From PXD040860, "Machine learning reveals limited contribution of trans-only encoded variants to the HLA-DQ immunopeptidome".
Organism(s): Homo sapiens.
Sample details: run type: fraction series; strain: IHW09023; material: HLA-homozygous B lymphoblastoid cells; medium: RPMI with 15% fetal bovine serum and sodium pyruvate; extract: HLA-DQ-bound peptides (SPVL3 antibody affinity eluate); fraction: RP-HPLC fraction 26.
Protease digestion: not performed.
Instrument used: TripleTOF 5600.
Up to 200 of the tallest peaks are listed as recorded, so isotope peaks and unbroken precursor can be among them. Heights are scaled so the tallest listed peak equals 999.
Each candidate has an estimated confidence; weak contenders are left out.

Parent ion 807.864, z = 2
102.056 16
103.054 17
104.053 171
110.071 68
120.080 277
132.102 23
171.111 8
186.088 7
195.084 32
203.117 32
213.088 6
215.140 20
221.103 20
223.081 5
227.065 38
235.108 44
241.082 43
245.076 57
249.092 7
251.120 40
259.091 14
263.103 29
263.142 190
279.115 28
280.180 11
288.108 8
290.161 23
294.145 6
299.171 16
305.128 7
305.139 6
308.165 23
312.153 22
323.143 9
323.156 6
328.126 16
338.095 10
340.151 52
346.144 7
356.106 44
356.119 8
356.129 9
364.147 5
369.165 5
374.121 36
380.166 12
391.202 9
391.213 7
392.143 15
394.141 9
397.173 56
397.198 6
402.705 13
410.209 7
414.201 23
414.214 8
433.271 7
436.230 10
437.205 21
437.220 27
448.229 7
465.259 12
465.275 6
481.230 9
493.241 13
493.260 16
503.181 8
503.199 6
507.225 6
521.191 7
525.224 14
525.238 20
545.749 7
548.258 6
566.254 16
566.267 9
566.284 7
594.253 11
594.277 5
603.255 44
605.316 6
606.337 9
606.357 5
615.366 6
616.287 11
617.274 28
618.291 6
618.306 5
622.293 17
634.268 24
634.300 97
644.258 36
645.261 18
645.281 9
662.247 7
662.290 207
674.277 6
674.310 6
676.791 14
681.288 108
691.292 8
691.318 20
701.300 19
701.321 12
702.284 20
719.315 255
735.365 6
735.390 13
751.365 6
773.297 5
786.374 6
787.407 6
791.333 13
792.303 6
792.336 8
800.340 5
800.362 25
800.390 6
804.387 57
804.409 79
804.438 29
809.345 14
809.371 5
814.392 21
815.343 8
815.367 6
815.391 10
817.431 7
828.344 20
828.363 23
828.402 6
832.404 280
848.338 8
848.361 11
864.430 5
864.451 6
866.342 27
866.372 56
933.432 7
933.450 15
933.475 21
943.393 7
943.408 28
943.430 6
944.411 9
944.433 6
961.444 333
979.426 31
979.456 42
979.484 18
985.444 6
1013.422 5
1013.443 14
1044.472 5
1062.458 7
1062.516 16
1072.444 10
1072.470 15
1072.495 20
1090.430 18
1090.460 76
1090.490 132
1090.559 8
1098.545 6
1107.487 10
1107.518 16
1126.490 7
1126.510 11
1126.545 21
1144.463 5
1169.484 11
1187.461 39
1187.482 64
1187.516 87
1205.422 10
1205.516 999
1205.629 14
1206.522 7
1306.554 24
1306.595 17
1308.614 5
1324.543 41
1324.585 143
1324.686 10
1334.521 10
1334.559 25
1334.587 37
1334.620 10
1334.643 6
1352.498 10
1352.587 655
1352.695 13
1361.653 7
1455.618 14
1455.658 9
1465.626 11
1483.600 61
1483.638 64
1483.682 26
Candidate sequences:
1. (-17.03)-QDLGQHGLEEDFML - 0.99
Modified residues: cyclisation to pyroglutamate on the N-terminus; Elemental formula: C70H103N17O25S; Cleavages seen: 12 of 13; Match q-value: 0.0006; Protein match: Serglycin (SRGN, P10124); Residues: 145-158; Protein's organism: Homo sapiens
Fragment annotation:
m/z 132.102: y1
m/z 263.142: y2
m/z 410.209: y3
m/z 525.238: y4
m/z 227.065: b2
m/z 340.151: b3
m/z 397.173: b4
m/z 525.224: b5
m/z 662.290: b6
m/z 719.315: b7
m/z 832.404: b8
m/z 961.444: b9
m/z 481.230: b9^2
m/z 1090.490: b10
m/z 545.749: b10^2
m/z 1205.516: b11
m/z 603.255: b11^2
m/z 1352.587: b12
m/z 676.791: b12^2
m/z 1483.600: b13
m/z 507.225: b5-H2O
m/z 645.281: b6-NH3
m/z 701.300: b7-H2O
m/z 702.284: b7-NH3
m/z 814.392: b8-H2O
m/z 815.367: b8-NH3
m/z 943.408: b9-H2O
m/z 1072.470: b10-H2O
m/z 1187.482: b11-H2O
m/z 594.253: b11-H2O^2
m/z 1334.559: b12-H2O
m/z 1465.626: b13-H2O
m/z 312.153: a3
m/z 634.300: a6
m/z 691.318: a7
m/z 804.409: a8
m/z 933.450: a9
m/z 1324.585: a12
m/z 1455.618: a13
m/z 171.111: int(LG)
m/z 186.088: int(GQ)
m/z 195.084: int(HG)
m/z 235.108: int(DF-CO)
m/z 241.082: int(EE-H2O)
m/z 245.076: int(ED)
m/z 251.120: int(FM-CO)
m/z 259.091: int(EE)
m/z 263.103: int(DF)
m/z 279.115: int(FM)
m/z 299.171: int(LGQ)
m/z 323.143: int(GQH)
m/z 356.106: int(EED-H2O)
m/z 374.121: int(EED)
m/z 380.166: int(GQHG)
m/z 392.143: int(EDF)
m/z 394.141: int(DFM)
m/z 414.201: int(DLGQ)
m/z 436.230: int(LGQH)
m/z 437.220: int(HGLE)
m/z 521.191: int(EEDF)
m/z 102.056: E immonium
m/z 104.053: M immonium
m/z 110.071: H immonium
m/z 120.080: F immonium
m/z 815.391: b8-H2O+i
m/z 944.411: b9-H2O+i
m/z 1206.522: b11+i